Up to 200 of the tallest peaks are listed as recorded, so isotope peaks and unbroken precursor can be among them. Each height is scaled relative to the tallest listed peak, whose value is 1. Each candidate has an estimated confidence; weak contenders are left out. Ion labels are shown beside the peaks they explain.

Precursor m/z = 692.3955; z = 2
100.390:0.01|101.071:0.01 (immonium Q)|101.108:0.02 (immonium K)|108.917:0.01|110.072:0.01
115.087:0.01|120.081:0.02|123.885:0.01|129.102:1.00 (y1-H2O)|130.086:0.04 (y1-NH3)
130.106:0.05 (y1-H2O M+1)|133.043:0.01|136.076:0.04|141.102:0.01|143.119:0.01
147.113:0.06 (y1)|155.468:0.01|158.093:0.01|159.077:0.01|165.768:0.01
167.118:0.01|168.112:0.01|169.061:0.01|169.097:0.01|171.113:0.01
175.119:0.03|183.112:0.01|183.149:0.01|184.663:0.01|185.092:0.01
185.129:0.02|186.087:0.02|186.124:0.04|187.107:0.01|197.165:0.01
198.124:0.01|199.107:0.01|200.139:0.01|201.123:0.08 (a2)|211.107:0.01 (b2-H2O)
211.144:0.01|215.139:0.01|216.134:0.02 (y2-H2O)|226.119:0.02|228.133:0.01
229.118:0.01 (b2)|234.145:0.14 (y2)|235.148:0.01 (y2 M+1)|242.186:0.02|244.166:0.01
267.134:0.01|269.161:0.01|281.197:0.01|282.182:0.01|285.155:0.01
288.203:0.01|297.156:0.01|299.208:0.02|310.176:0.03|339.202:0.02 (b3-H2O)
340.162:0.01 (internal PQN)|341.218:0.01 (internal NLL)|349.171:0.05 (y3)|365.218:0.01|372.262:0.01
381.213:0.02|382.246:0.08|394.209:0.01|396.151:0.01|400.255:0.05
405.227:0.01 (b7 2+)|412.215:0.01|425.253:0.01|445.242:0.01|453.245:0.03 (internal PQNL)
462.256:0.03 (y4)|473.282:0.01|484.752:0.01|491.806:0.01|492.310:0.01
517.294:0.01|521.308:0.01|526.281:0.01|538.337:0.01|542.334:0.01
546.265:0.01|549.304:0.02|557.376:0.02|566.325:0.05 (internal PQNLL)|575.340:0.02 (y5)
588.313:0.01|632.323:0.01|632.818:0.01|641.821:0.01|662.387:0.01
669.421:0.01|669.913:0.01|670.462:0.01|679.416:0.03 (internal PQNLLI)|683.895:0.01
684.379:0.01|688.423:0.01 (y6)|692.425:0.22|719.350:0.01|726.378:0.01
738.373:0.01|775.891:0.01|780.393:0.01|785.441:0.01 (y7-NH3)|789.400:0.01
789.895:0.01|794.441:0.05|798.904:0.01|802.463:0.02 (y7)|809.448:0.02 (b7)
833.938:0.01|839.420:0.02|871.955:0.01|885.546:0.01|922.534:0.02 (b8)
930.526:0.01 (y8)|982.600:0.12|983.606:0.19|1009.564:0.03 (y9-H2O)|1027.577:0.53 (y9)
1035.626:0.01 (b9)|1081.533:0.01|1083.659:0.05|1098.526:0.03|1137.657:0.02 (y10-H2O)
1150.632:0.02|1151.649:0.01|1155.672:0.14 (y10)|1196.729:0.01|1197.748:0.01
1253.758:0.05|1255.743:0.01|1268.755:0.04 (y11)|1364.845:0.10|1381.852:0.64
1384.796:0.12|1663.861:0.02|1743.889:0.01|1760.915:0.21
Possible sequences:
* DLKPQNLLIDSK - high
Modified residues: none | Formula: C61H106N16O20 | Theoretical neutral mass: 1382.7769 Da | Precursor error: -0.3 ppm | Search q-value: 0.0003 | Protein match: Protein kinase domain-containing protein (NEMVEDRAFT_v1g228964, A7RXS1) | Location: 127-138 | Organism: Nematostella vectensis | Precursor neutral mass: 1382.776 Da

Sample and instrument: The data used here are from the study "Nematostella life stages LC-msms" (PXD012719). The sample under study is from Nematostella vectensis. The protease used was trypsin. Acquisition was done on Q Exactive. Where isotope peaks gave a fragment's charge, it was converted to its singly charged m/z.